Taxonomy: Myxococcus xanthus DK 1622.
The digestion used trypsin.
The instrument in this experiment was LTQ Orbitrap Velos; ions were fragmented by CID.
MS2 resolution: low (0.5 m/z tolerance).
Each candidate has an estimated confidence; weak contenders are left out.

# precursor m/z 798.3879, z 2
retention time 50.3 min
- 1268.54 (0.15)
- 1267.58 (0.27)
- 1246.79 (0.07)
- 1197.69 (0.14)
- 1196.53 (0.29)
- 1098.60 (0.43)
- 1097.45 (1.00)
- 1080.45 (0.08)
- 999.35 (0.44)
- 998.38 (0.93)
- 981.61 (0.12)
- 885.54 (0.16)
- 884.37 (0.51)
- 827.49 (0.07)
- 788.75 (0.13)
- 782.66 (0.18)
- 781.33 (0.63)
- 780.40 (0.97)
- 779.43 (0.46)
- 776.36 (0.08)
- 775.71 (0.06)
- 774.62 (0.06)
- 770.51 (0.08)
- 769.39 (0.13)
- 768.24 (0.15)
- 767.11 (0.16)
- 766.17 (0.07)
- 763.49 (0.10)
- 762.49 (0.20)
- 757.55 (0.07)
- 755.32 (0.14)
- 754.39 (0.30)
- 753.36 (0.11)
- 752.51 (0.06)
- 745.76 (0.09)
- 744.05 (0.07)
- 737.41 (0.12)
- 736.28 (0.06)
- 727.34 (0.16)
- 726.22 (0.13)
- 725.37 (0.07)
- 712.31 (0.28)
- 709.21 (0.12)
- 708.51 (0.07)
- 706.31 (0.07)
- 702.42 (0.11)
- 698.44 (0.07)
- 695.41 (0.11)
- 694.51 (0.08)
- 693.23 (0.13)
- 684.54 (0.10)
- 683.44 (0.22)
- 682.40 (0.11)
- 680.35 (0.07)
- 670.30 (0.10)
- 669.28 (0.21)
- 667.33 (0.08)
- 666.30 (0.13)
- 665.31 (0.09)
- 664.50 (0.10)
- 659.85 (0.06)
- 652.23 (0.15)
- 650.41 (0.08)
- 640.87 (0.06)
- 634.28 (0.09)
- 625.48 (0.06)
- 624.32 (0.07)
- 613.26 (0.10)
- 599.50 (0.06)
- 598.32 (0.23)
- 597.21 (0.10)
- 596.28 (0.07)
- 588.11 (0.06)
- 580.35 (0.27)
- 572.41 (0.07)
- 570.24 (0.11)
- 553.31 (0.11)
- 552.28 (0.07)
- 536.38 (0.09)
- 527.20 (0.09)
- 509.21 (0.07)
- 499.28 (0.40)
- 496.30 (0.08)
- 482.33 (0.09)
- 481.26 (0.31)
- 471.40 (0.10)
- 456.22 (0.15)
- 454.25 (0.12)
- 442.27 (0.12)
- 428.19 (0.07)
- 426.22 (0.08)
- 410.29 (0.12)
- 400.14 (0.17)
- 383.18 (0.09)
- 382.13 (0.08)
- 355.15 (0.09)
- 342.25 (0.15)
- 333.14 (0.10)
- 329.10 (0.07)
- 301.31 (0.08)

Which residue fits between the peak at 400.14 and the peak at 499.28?
gap=99.14; residue=valine (V); residue mass=99.07

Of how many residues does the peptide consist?
16 residues long.

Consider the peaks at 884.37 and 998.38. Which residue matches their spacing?
The difference is 114.01, which corresponds to asparagine (N), residue mass 114.04.

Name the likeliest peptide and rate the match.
{"ATGVAVVNGDDTYASR": "confident"}

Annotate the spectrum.
333.14	y3+
496.30	y4+
597.21	y5+
712.31	y6+
884.37	y8+
998.38	y9+
1097.45	y10+
1196.53	y11+
1267.58	y12+
634.28	y12++
329.10	b4+
400.14	b5+
499.28	b6+
598.32	b7+
1080.45	y10-NH3+
382.13	b5-H2O+
481.26	b6-H2O+
580.35	b7-H2O+
752.51	b9-NH3+
570.24	a7+
482.33	b6-H2O+ 13C
599.50	b7+ 13C
885.54	y8+ 13C
1098.60	y10+ 13C
1197.69	y11+ 13C
1268.54	y12+ 13C

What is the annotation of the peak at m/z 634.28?
The ion observed at m/z 634.28 is y12++. It represents the last 12 residues (AVVNGDDTYASR), charge 2+.